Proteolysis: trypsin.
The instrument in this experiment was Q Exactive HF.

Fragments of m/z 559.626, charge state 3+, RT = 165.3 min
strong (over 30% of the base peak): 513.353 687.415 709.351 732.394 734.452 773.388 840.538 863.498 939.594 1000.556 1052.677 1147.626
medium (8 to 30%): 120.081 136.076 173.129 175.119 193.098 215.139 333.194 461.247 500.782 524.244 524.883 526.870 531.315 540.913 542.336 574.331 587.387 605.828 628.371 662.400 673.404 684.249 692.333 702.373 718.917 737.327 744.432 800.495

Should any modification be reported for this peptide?
Reportable modification: yes; carbamidomethylation on C4.

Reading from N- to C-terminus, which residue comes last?
R = arginine.

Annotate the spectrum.
175.119	y1 +R
587.387	y5
734.452	y6 +F
863.498	y7 +E
1000.556	y8 +H
500.782	y8^2
1147.626	y9 +F
709.351	y11-H2O^2
773.388	y12-H2O^2
120.081	F immonium

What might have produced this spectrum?
IQQC[+57.0215]FHEFIVSLR
Match confidence: almost certain, 99%

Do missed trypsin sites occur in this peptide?
Missed sites: 0.